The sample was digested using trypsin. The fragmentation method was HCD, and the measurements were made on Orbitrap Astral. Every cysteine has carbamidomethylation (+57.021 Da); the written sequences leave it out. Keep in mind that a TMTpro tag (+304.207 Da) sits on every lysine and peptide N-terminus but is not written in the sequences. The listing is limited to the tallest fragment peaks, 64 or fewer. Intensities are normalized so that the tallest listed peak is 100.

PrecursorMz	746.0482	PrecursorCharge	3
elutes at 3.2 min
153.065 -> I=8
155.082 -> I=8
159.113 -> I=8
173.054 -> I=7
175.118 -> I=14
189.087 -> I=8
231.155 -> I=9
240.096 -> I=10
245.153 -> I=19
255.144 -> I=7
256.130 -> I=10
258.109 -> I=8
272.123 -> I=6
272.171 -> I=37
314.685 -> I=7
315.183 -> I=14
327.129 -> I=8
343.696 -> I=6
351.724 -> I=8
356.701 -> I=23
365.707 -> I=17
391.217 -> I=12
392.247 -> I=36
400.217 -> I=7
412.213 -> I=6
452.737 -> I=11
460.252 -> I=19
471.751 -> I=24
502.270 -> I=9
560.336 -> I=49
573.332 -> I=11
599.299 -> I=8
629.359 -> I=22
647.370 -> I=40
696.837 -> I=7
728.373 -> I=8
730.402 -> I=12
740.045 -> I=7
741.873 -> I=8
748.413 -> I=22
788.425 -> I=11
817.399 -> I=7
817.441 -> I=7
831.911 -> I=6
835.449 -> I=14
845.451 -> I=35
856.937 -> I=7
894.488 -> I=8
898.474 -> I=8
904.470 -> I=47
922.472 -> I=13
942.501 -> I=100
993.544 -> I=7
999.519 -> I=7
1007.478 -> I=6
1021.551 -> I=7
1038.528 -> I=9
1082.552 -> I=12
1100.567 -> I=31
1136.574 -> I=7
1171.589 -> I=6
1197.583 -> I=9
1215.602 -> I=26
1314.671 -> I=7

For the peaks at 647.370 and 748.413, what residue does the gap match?
A residue mass of 101.048, that of threonine (T), matches the observed gap of 101.043.

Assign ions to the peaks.
175.118 y1+, 272.171 y2+, 460.252 y4+, 573.332 y5+, 788.425 y7+, 845.451 y8+, 942.501 y9+, 471.751 y9++, 1100.567 y11+, 1215.602 y12+, 1314.671 y13+, 392.247 b1+, 560.336 b3+, 647.370 b4+, 748.413 b5+, 835.449 b6+, 922.472 b7+, 1021.551 b8+, 1136.574 b9+, 255.144 y2-NH3+, 1082.552 y11-H2O+, 1197.583 y12-H2O+, 599.299 y12-H2O++, 629.359 b4-H2O+, 730.402 b5-H2O+, 817.441 b6-H2O+, 904.470 b7-H2O+, 894.488 a7+, 740.045 p-H2O+++, 155.082 PG internal, 173.054 N(+0.98)G internal, 189.087 ST internal, 256.130 PAS internal, 272.123 VN(+0.98)G internal

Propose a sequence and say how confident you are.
{"SPASTSSVN(+0.98)GTPGSQLSTPR": 0.99}

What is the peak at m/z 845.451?
That peak, m/z 845.451, is y8+: the last 8 residues (GSQLSTPR), charge 1+.

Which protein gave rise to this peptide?
Serine/threonine-protein kinase DCLK1 (DCLK1, O15075), residues 307 to 326.

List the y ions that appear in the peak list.
y1, y2, y4, y5, y7, y8, y9, y11, y12 and y13.